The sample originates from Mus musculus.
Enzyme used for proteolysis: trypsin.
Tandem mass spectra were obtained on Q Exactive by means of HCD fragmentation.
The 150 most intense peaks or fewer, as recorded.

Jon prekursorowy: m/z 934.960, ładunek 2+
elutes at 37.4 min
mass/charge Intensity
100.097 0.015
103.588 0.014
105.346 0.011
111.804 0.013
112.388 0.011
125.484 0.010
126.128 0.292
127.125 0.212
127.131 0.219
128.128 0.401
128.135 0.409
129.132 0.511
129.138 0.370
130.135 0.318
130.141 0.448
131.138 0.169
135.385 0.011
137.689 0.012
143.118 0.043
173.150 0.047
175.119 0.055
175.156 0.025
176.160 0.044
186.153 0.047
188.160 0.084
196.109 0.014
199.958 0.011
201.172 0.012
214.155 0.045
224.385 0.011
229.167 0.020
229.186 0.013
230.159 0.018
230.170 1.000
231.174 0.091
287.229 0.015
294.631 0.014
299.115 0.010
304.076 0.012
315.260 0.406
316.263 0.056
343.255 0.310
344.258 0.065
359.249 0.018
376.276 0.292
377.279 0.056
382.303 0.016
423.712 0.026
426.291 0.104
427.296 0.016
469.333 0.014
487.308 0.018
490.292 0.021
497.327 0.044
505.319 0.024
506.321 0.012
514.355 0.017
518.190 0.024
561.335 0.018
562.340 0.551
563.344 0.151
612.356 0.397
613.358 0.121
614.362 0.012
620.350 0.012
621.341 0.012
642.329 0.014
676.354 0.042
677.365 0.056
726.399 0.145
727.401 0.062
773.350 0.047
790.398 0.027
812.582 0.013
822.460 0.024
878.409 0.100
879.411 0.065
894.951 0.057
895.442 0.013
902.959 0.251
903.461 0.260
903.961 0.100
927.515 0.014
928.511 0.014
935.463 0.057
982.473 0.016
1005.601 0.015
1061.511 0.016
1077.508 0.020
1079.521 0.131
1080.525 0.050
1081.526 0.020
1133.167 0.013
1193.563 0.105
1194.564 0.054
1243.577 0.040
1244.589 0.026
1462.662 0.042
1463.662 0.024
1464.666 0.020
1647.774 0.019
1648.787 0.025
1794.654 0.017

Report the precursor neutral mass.
M = (m/z − 1.00728) × 2 = 1867.905 Da.

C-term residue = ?
That is lysine (K).

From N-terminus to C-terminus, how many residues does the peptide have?
It has 12 residues.

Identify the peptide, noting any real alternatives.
{"(tmt)-IM(ox)ADNPSW(diox)DGEK(tmt)": 0.90}

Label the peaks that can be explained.
230.170 is intact tag, 562.340 is y3, 129.132 is reporter ion, 130.141 is reporter ion, 128.135 is reporter ion, 315.260 is a1, 128.128 is reporter ion, 612.356 is b4-64, 129.138 is reporter ion, 130.135 is reporter ion, 343.255 is b1, 376.276 is y1, 126.128 is reporter ion, 903.461 is parent-64^2 M+1, 902.959 is parent-64^2, 127.131 is reporter ion, 127.125 is reporter ion, 131.138 is reporter ion, 563.344 is y3 M+1, 726.399 is b5-64, 1079.521 is y7, 613.358 is b4-64 M+1, 1193.563 is y8, 426.291 is b2-64, 878.409 is y5-17, 903.961 is parent-64^2 M+2, 231.174 is intact tag M+1, 344.258 is b1 M+1, 879.411 is y5-17 M+1, 727.401 is b5-64 M+1, 316.263 is a1 M+1, 377.279 is y1 M+1, 677.365 is y4, 1194.564 is y8 M+1, 1080.525 is y7 M+1, 497.327 is b3-64, 1462.662 is y11-64, 676.354 is b4, 1243.577 is b9-64, 790.398 is b5, 1244.589 is b9-64 M+1, 1463.662 is y11-64 M+1, 518.190 is PSW(diox)D internal, 505.319 is y2, 490.292 is b2, 1464.666 is y11-64 M+2, 1081.526 is y7 M+2, 359.249 is y1-17, 487.308 is y2-18, 982.473 is y6, 1061.511 is y7-18, 427.296 is b2-64 M+1, 895.442 is y5, 506.321 is y2 M+1, 614.362 is b4-64 M+2

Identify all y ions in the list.
y1, y2, y3, y4, y5, y6, y7 and y8.